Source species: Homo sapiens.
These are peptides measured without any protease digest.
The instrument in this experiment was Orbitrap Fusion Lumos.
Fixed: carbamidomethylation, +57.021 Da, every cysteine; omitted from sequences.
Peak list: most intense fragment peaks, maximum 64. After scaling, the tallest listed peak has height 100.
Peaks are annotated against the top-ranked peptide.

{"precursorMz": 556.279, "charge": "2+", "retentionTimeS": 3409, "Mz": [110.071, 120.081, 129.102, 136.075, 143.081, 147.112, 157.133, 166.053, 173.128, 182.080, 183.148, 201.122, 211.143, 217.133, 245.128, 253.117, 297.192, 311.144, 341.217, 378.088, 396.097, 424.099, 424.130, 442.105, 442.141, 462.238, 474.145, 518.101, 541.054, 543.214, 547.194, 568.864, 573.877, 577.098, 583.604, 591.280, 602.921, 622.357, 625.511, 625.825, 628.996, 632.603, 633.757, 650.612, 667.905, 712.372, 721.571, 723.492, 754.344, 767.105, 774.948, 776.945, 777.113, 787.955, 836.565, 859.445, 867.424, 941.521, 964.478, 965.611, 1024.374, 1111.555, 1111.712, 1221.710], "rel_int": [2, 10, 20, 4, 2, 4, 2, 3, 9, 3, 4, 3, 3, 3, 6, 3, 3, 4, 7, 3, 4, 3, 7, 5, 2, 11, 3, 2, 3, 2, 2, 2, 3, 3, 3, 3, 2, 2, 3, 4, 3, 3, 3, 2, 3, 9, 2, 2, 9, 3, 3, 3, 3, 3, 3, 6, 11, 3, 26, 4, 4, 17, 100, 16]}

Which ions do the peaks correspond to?
166.053 y1+, 462.238 y4+, 591.280 y5+, 754.344 y6+, 867.424 y7+, 964.478 y8+, 245.128 b2+, 217.133 a2+, 1111.555 precursor+, 297.192 int. PAK, 120.081 immonium F, 136.075 immonium Y

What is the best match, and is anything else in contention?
{"FPLYEPAKM[Oxidation]": "almost certain"}

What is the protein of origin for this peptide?
Proliferation marker protein Ki-67 (MKI67, P46013), residues 337 to 345.

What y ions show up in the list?
y1, y4, y5, y6, y7 and y8.

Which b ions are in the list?
b2.

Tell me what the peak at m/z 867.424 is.
The ion y7+ accounts for m/z 867.424: the last 7 residues (LYEPAKM), charge 1+.